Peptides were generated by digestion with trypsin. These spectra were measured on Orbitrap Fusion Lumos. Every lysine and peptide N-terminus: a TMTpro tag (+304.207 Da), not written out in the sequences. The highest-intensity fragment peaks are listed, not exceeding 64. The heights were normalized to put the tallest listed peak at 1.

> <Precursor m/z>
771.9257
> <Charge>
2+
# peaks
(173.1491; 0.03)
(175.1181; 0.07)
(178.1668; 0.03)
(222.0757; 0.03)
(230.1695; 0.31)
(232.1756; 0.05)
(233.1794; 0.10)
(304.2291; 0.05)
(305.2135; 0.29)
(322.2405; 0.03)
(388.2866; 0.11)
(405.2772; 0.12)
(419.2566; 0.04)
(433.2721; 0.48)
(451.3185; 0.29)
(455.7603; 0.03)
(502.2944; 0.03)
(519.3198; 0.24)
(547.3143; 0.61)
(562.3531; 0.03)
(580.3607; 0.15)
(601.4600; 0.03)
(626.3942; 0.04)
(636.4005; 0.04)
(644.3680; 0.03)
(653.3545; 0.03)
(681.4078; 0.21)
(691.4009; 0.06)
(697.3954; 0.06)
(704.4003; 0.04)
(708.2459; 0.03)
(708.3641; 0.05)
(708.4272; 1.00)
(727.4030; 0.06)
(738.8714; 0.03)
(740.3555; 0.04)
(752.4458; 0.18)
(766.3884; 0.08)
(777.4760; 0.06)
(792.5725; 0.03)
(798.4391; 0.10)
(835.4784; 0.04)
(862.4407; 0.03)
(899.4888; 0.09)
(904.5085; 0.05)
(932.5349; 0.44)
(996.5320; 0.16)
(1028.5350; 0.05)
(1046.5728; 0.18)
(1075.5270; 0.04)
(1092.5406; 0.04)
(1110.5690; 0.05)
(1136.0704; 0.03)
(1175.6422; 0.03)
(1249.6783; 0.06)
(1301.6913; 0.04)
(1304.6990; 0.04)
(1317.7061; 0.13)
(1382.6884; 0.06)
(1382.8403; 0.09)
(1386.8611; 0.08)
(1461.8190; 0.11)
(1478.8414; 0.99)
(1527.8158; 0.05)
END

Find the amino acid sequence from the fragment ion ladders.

The precursor at m/z 771.9257 with charge 2+ has a neutral mass of 1541.837 Da.

y series, C-terminal end first, starting from the mass of water plus a proton (19.018):
y1 451.3185: +432.3007 = K(+304.21)
y2 580.3607: +129.0422 = E
y3 681.4078: +101.0471 = T
y4 752.4458: +71.0380 = A
y5 899.4888: +147.0430 = M(+15.99)
y6 996.5320: +97.0432 = P
y7 1110.5690: +114.0370 = N
The last y ion falls 432.28 short of MH+, which corresponds to Q with the terminal +304.21

Here is the b series, read from the N-terminus and starting from a proton (1.007):
b1 433.2721: +432.2648 = Q with the terminal +304.21
b2 547.3143: +114.0422 = N
b3 644.3680: +97.0537 = P
b5 862.4407: +218.0727 = a gap, perhaps A + M(+15.99), or M + S
Between the last b ion and the whole peptide (MH+ - H2O): 662.39 = a gap of unknown composition

QNPM(+15.99)ATEK matches; calculated mass 1541.837 Da.

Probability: 99%
What each peak is: 305.2135 = intact tag, 405.2772 = a1, 433.2721 = b1, 451.3185 = y1, 519.3198 = a2, 547.3143 = b2, 562.3531 = y2-H2O, 580.3607 = y2, 644.3680 = b3, 681.4078 = y3, 727.4030 = b4-CH4SO, 752.4458 = y4, 798.4391 = b5-CH4SO, 835.4784 = y5-CH4SO, 862.4407 = b5, 899.4888 = y5, 932.5349 = y6-CH4SO, 996.5320 = y6, 1028.5350 = b7-CH4SO, 1046.5728 = y7-CH4SO, 1110.5690 = y7